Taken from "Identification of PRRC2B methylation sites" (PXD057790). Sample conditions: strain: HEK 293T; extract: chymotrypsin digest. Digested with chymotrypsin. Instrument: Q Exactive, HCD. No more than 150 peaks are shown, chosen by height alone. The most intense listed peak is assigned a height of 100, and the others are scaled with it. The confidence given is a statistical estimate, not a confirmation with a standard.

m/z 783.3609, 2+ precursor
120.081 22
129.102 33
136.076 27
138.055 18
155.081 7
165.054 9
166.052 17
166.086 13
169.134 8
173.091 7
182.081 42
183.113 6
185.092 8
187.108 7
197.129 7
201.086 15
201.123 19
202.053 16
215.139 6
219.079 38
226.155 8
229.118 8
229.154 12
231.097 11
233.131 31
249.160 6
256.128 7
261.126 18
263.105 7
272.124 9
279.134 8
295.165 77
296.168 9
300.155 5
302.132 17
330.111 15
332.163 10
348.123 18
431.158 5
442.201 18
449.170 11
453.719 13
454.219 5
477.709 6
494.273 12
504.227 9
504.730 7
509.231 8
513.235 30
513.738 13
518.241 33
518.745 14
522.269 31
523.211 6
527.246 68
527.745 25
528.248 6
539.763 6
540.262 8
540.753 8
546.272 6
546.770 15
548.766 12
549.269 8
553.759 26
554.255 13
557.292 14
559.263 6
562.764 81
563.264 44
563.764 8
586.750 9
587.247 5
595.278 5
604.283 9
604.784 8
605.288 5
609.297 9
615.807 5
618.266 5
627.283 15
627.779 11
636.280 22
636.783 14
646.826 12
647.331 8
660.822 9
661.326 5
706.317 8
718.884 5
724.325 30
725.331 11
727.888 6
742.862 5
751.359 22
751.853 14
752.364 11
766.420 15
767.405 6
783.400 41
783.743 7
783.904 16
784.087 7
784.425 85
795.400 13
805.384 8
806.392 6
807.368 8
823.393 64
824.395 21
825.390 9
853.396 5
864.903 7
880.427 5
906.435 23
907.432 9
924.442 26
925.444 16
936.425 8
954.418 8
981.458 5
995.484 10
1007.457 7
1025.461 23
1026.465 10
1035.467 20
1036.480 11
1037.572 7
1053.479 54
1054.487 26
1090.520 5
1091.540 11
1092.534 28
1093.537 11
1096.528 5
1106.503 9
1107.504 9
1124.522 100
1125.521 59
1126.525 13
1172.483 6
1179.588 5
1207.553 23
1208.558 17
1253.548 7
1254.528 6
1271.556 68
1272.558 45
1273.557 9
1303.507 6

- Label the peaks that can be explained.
  182.081,y1 +Y
295.165,y2 +L
442.201,y3 +M[Oxidation]
513.235,y4 +A
272.124,b3 +VGD
522.269,b5 +LH
609.297,b6 +S
724.325,b7 +D
823.393,b8 +V
924.442,b9 +T
1053.479,b10 +E
527.246,b10 2+
1124.522,b11 +A
562.764,b11 2+
1271.556,b12 +M[Oxidation]
636.280,b12 2+
706.317,b7-H2O
805.384,b8-H2O
906.435,b9-H2O
453.719,b9-H2O 2+
1035.467,b10-H2O
518.241,b10-H2O 2+
1106.503,b11-H2O
553.759,b11-H2O 2+
1207.553,b12-CH4SO
1253.548,b12-H2O
627.283,b12-H2O 2+
129.102,a2
494.273,a5
795.400,a8
1096.528,a11
751.359,p-CH4SO 2+
173.091,internal EA-CO
183.113,internal VT-H2O
201.086,internal EA
201.123,internal VT
219.079,internal AM[Oxidation]
229.118,internal DL
231.097,internal TE
233.131,internal M[Oxidation]L-CO
261.126,internal M[Oxidation]L
302.132,internal SDV
330.111,internal EAM[Oxidation]-H2O
332.163,internal AM[Oxidation]L
348.123,internal EAM[Oxidation]
449.170,internal TEAM[Oxidation]
136.076,Imm-Y
296.168,y2 isotope
454.219,b9-H2O 2+ isotope
518.745,b10-H2O 2+ isotope
527.745,b10 2+ isotope
528.248,b10 2+ 2nd isotope
554.255,b11-H2O 2+ isotope
563.264,b11 2+ isotope
563.764,b11 2+ 2nd isotope
627.779,b12-H2O 2+ isotope
636.783,b12 2+ isotope
725.331,b7 isotope
806.392,b8-H2O isotope
824.395,b8 isotope
907.432,b9-H2O isotope
925.444,b9 isotope
1054.487,b10 isotope
1107.504,b11-H2O isotope
1125.521,b11 isotope
1126.525,b11 2nd isotope
1208.558,b12-CH4SO isotope
1272.558,b12 isotope
1273.557,b12 2nd isotope

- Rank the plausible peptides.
  VGDLHSDVTEAM[Oxidation]LY
Posterior probability: 0.99

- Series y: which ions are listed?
  y1, y2, y3 and y4.

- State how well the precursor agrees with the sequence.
  Theory gives m/z 783.3612; the error is then -0.4 ppm.